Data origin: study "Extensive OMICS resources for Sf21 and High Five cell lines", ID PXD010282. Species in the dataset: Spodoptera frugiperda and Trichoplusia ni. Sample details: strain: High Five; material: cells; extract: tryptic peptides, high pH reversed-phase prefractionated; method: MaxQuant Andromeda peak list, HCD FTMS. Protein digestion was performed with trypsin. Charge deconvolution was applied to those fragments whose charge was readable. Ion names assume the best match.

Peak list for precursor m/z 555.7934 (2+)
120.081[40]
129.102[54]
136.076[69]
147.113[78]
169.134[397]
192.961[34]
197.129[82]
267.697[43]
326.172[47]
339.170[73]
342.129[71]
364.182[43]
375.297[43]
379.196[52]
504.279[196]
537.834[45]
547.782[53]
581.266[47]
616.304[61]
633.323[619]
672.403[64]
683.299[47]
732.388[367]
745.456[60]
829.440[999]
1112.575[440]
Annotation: [(147.113, "y1 +K"), (504.279, "y4 +TQQ"), (633.323, "y5 +E"), (732.388, "y6 +V"), (829.440, "y7 +P"), (379.196, "b4"), (129.102, "y1-18"), (616.304, "y5-17"), (169.134, "internal PV-28"), (197.129, "internal PV"), (326.172, "internal PVE")]
Interpretation: (pyro)-QGLPVETQQK [very high]
Mods: cyclisation to pyroglutamate on the N-terminus; Chemical formula: C48H79N13O17; Precursor error: +0.5 ppm; Bonds covered: 5 of 9; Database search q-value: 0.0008; Residues whose order the peaks leave open: Q1-L3, T7-Q9